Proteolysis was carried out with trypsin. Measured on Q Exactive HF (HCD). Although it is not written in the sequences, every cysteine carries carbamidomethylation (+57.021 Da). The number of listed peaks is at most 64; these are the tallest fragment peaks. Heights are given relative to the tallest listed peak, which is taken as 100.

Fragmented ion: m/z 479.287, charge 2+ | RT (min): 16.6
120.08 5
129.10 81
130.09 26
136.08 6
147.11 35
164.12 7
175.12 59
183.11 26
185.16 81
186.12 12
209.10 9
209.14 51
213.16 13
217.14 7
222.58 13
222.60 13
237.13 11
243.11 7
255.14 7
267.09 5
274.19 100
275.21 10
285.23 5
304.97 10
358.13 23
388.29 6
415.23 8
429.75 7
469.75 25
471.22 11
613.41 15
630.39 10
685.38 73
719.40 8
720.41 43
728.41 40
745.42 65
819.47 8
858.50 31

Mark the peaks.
[(147.11, "y1+ +K"), (275.21, "y2+ +K"), (388.29, "y3+ +I"), (630.39, "y5+ +NQ"), (745.42, "y6+ +D"), (858.50, "y7+ +L"), (429.75, "y7++"), (213.16, "b2+ +VL"), (129.10, "y1-H2O+"), (130.09, "y1-NH3+"), (185.16, "a2+"), (358.13, "internal-DNQ"), (471.22, "internal-LDNQ")]

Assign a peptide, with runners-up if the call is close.
VLDNQIKK - 0.99

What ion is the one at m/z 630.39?
That's y5+ at m/z 630.39, in other words the last 5 residues (NQIKK), charge 1+.